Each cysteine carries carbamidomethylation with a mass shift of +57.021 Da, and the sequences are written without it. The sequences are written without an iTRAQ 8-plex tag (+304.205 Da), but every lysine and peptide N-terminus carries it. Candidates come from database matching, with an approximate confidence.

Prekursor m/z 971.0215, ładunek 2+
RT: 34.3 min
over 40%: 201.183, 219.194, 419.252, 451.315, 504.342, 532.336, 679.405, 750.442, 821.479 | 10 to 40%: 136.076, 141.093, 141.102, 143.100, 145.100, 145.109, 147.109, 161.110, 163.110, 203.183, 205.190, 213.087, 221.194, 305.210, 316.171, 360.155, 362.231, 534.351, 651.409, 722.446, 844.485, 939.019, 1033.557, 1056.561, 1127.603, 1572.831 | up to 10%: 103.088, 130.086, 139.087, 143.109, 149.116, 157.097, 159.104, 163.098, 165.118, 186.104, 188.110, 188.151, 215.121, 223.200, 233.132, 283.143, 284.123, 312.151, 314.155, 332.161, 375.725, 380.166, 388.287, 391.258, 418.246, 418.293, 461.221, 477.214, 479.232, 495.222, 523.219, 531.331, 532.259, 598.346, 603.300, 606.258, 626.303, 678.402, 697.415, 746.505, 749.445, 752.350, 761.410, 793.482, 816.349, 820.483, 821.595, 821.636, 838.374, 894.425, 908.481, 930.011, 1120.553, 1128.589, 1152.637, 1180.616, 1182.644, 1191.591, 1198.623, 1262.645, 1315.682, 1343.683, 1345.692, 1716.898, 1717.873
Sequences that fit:
* GGLFAAPDFYM(ox)K (confidence 99%)
Molecular formula: C77[13C]14H137N19[15N]2O23S | Matched intensity: 57% | Cleavages seen: 10 of 11 | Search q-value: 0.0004 | Protein match: D-fructose 1,6-bisphosphatase class 2/sedoheptulose 1,7-bisphosphatase (MAE_30020, B0JKN5) | Observed mass: 1940.028 Da | Order not fixed by the main ion series: P7-D8
Marked peaks: 451.32: y1 | 598.35: y2 | 761.41: y3 | 908.48: y4 | 1120.55: y6 | 1191.59: y7 | 1262.65: y8 | 362.23: b1 | 419.25: b2 | 532.34: b3 | 679.41: b4 | 750.44: b5 | 821.48: b6 | 1033.56: b8 | 1180.62: b9 | 1343.68: b10 | 534.35: y2-CH4SO | 697.42: y3-CH4SO | 844.49: y4-CH4SO | 1056.56: y6-CH4SO | 1127.60: y7-CH4SO | 1345.69: y9-CH4SO | 391.26: a2 | 504.34: a3 | 651.41: a4 | 722.45: a5 | 793.48: a6 | 1315.68: a10 | 939.02: precursor-CH4SO²⁺ | 213.09: int. PD | 284.12: int. APD | 360.16: int. PDF | 523.22: int. PDFY | 136.08: imm(Y) | 305.21: intact tag

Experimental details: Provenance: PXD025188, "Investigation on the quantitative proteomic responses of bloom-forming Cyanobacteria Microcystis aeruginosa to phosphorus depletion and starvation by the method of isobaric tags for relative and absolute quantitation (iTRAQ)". Organism(s): Microcystis aeruginosa. Sample conditions: strain: FACHB-905; material: cells; medium: BG-11 with varied phosphorus; time: 7 days; mixed conditions: phosphorus 5.4 mg/L (2 replicates), 0.054 mg/L (3 replicates), 0 mg/L (3 replicates); fraction: SCX fraction 5. Peptides were produced with trypsin as the protease. Setup: Q Exactive HF, HCD.